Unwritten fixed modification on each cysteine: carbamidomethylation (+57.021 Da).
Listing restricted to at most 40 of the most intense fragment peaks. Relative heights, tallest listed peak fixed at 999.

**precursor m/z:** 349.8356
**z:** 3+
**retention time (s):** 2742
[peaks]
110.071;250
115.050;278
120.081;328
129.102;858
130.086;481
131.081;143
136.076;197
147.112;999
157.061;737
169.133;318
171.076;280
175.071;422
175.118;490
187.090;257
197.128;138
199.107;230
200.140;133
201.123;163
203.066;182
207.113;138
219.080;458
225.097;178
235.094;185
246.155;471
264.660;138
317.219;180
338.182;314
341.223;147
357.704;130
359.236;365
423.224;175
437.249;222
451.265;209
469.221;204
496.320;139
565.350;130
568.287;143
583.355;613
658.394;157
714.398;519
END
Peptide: SDMMSHLVK
Estimated confidence: firm
Chemical formula: C43H74N12O14S2
Intensity explained: 47%
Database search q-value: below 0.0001
Fragment annotation: y1 147.112, y1-H2O 129.102, y5 583.355, y6 714.398, y1-NH3 130.086, a2 175.071, int SHL 338.182, immonium H 110.071, int SHLV 437.249, int MSHL 469.221, b2 203.066, y7^2 423.224, y4 496.320, y6^2 357.704, y5-H2O 565.350

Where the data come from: Organism: Cricetulus griseus. Recorded for this sample: strain: CHO-K1 (monoclonal antibody producing); material: cells; medium: SFM-II; treatment: temperature shift to 31 °C. Peptides were generated by digestion with trypsin. For these measurements the instrument was Orbitrap Eclipse and fragmentation was done by HCD.